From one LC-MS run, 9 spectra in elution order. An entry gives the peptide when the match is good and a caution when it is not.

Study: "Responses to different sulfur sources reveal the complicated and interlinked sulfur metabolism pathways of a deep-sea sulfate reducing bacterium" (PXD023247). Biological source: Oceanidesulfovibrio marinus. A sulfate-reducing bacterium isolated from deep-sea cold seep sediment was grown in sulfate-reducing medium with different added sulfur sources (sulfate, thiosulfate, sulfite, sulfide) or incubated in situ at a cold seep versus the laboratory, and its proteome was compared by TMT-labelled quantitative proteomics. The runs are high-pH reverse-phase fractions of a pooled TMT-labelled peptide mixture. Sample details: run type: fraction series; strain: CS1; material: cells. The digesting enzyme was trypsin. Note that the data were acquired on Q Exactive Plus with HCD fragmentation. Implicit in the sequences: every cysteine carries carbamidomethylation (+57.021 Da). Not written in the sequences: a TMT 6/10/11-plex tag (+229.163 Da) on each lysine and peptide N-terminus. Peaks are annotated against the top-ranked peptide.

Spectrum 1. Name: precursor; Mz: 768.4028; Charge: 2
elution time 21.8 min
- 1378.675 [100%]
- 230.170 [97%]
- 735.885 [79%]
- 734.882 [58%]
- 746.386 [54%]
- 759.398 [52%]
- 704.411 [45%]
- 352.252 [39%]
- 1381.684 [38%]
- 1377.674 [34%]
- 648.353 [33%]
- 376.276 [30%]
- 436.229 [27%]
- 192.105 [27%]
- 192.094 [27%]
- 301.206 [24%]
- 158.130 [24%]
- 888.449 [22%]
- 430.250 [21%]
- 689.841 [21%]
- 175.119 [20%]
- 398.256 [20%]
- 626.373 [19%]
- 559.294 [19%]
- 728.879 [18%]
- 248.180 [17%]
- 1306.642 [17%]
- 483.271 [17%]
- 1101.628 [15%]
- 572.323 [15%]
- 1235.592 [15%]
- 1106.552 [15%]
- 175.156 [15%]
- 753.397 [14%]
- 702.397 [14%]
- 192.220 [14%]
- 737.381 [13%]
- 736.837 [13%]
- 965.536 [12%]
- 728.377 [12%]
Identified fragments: y1 at 376.276 | y3 at 626.373 | y7 at 1106.552 | y8 at 1235.592 | b1 at 301.206 | b2 at 430.250 | b3 at 559.294 | b5 at 759.398 | tag ion at 230.170
Peptide matches: {"AEEVTESYK with a sodium ion in place of a proton (+21.982 Da) (unlocalised)": "fairly confident"}
Precursor neutral mass: 1534.791 Da

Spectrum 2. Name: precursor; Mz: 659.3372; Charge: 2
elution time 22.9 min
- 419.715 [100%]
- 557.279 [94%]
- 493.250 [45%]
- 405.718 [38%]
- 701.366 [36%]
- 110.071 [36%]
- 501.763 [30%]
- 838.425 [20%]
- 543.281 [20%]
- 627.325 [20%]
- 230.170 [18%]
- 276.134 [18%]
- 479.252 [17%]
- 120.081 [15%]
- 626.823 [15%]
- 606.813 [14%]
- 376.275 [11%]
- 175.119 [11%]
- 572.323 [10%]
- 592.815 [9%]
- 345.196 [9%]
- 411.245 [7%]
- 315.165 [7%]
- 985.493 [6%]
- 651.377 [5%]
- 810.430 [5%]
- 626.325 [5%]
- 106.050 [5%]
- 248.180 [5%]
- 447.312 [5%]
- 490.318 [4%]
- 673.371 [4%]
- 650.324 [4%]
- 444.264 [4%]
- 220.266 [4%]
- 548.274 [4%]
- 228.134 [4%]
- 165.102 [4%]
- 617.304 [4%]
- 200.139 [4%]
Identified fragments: y1 at 106.050 | y5 at 617.304 | b1 at 345.196 | b2 at 444.264 | b3 at 572.323 | b4 at 701.366 | b5 at 838.425 | b5++ at 419.715 | b6 at 985.493 | b6++ at 493.250 | b7++ at 557.279 | b8++ at 606.813 | y3-H2O at 315.165 | b7-H2O++ at 548.274 | a4 at 673.371 | a5 at 810.430 | parent-H2O++ at 650.324 | internal VQ-CO at 200.139 | internal VQ at 228.134 | internal FQ at 276.134 | immonium H at 110.071 | immonium F at 120.081 | tag ion at 230.170
Peptide matches: {"DVQEHFQVS": "confident"}
Formula: C55[13C]4H89N14[15N]O19
Theoretical neutral mass: 1316.6564 Da
Mass error: +2.6 ppm
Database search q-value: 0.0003
Organism: Oceanidesulfovibrio marinus
Precursor neutral mass: 1316.660 Da

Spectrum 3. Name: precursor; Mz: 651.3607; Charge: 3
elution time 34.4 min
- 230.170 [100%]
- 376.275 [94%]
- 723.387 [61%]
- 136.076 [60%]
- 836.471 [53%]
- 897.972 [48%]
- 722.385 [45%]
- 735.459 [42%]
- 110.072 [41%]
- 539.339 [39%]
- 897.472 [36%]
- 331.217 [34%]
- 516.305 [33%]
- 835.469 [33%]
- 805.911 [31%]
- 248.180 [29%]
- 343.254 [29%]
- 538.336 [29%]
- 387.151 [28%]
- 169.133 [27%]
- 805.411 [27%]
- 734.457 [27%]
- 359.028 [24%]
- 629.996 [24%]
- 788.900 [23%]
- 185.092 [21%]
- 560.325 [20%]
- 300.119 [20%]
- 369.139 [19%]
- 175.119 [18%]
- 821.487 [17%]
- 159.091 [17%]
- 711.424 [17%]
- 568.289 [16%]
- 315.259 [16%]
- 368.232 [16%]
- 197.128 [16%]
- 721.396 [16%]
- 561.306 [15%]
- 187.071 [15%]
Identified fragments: no assignments
Peptide matches: no peptide assigned
Precursor neutral mass: 1951.060 Da

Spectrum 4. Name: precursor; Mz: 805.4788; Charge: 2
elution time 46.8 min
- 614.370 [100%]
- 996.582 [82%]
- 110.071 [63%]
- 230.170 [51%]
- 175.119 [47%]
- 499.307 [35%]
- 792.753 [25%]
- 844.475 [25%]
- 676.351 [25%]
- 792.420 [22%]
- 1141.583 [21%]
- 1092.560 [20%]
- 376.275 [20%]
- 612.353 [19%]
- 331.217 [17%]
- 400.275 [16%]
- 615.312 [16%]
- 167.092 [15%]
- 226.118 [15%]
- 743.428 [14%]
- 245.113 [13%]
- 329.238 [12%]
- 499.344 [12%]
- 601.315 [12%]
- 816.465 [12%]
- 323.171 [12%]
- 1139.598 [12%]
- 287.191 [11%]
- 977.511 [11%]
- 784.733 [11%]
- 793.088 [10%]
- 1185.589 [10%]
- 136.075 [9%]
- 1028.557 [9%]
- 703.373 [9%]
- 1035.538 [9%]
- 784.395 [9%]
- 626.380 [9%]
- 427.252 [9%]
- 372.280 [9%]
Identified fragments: y1 at 175.119 | y9 at 996.582 | b1 at 287.191 | b2 at 400.275 | b3 at 499.344 | b4 at 614.370 | a2 at 372.280 | tag ion at 230.170
Peptide matches: {"GLVDPAAQLVLER": "leaning"}
Precursor neutral mass: 1608.943 Da

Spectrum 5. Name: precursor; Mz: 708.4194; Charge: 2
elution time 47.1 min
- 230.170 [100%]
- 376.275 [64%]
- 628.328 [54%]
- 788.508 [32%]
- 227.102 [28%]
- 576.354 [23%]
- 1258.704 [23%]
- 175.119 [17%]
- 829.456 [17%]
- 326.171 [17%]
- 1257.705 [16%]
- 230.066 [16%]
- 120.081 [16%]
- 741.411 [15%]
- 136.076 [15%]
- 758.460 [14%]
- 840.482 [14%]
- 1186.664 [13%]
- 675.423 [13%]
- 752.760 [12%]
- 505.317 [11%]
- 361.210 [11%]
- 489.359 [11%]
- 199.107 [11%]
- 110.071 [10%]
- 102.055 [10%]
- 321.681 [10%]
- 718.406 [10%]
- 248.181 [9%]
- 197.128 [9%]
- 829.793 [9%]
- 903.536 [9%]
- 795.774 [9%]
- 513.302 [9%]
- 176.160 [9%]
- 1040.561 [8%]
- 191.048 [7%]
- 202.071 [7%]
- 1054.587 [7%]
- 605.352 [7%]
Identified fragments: y1 at 376.275 | y2 at 505.317 | y3 at 576.354 | y4 at 675.423 | y5 at 788.508 | y6 at 903.536 | b2 at 513.302 | b3 at 628.328 | b4 at 741.411 | b5 at 840.482 | b7 at 1040.561 | immonium E at 102.055 | tag ion at 230.170
Peptide matches: {"PWDLVAEK": "confident"}
Formula: C61[13C]8H108N12[15N]2O17
Theoretical neutral mass: 1414.8226 Da
Mass error: +1.2 ppm
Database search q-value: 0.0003
Organism: Oceanidesulfovibrio marinus
Precursor neutral mass: 1414.824 Da

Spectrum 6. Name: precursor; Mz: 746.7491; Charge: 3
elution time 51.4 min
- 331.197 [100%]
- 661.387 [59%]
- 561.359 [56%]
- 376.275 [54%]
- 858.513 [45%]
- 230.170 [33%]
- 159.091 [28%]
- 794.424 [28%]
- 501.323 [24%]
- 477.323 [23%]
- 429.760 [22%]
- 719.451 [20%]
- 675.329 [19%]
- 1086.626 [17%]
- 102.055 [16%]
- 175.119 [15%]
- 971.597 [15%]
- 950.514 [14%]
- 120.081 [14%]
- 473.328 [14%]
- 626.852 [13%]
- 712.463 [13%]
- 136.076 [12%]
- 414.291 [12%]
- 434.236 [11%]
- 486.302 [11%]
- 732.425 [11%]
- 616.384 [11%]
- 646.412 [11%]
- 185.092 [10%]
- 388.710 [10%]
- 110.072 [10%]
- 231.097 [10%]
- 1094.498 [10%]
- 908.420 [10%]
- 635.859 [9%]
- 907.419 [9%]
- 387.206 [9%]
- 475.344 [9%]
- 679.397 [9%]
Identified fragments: y1 at 376.275 | y2 at 477.323 | y3 at 679.397 | y4 at 794.424 | y6 at 950.514 | b4 at 616.384 | b6 at 858.513 | b7 at 971.597 | b8 at 1086.626 | y3-H2O at 661.387 | y3-H2O++ at 331.197 | y4-H2O++ at 388.710 | immonium E at 102.055 | immonium W at 159.091 | tag ion at 230.170
Peptide matches: {"TTALEILDTTGVDW[Oxidation]TK": "fairly confident"}
Formula: C94[13C]8H166N20[15N]2O33
Theoretical neutral mass: 2237.2197 Da
Mass error: +2.6 ppm
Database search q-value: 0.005
Organism: Oceanidesulfovibrio marinus
Precursor neutral mass: 2237.225 Da

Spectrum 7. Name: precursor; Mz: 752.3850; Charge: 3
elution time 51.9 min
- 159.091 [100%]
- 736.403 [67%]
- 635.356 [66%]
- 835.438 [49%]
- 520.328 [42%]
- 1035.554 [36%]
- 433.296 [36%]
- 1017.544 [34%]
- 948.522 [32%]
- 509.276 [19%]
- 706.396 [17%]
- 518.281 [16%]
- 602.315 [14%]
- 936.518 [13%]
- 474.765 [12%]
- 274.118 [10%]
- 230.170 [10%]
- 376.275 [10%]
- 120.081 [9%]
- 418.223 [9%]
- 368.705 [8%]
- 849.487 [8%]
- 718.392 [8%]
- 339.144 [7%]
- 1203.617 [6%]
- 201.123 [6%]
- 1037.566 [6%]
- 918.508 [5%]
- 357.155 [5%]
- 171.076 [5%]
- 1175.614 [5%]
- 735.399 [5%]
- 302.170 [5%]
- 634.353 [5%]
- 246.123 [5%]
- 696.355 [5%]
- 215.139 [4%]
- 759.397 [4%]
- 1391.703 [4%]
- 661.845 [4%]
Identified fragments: y7 at 759.397 | b8-NH3 at 1035.554 | immonium F at 120.081 | tag ion at 230.170
Peptide matches: {"GALTFAN[Deamidated]FTEDVVEDAAVR": "tentative"}
Precursor neutral mass: 2254.133 Da

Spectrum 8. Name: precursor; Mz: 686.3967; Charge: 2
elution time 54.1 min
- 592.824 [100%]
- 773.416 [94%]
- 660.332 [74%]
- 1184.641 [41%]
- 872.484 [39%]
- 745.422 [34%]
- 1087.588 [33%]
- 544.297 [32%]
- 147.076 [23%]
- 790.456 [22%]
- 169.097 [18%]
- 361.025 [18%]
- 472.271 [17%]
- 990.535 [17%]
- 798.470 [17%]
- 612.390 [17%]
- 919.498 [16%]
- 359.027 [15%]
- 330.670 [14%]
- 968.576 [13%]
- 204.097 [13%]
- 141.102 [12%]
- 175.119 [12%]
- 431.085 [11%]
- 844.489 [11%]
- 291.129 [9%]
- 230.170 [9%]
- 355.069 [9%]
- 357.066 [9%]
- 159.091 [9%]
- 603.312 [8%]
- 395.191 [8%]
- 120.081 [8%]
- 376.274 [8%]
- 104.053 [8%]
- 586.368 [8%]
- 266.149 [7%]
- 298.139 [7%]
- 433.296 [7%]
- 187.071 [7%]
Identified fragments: y1 at 147.076 | y2 at 204.097 | y3 at 291.129 | b4 at 612.390 | b5 at 798.470 | b7 at 968.576 | y2-NH3 at 187.071 | immonium W at 159.091 | tag ion at 230.170
Peptide matches: {"VSPVWLGLSGQ": "fairly confident"}
Formula: C61[13C]4H103N14[15N]O17
Theoretical neutral mass: 1370.7761 Da
Mass error: +2.0 ppm
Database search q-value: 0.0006
Organism: Oceanidesulfovibrio marinus
Precursor neutral mass: 1370.779 Da

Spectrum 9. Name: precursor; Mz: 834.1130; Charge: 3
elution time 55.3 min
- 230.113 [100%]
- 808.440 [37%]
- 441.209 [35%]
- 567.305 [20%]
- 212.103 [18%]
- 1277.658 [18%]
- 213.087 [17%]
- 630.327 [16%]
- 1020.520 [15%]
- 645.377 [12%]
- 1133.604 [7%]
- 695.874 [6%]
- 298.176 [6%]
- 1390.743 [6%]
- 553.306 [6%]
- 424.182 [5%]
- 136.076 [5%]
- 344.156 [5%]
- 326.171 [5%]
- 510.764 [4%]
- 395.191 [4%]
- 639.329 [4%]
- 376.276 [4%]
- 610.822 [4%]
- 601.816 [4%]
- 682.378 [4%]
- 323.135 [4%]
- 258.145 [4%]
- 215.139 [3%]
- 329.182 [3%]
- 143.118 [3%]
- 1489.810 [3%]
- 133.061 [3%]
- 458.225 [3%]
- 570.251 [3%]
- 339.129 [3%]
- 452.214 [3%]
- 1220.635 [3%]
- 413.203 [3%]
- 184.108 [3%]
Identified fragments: y1 at 133.061 | y2 at 230.113 | y3 at 344.156 | y4 at 441.209 | y5 at 570.251 | b4 at 645.377 | b5 at 808.440 | b7 at 1020.520 | b8 at 1133.604 | b9 at 1220.635 | b10 at 1277.658 | b11 at 1390.743 | b12 at 1489.810 | y2-H2O at 212.103 | y2-NH3 at 213.087 | y4-NH3 at 424.182 | internal LT at 215.139 | internal ISG at 258.145 | internal PDI at 326.171 | internal LTGG at 329.182 | internal PDIS at 413.203 | immonium Y at 136.076
Peptide matches: {"LSSQYPDISGIVLTGGIEPNPN": "confident"}
Formula: C108[13C]4H179N26[15N]O37
Theoretical neutral mass: 2499.3060 Da
Mass error: +4.5 ppm
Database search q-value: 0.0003
Organism: Oceanidesulfovibrio marinus
Precursor neutral mass: 2499.317 Da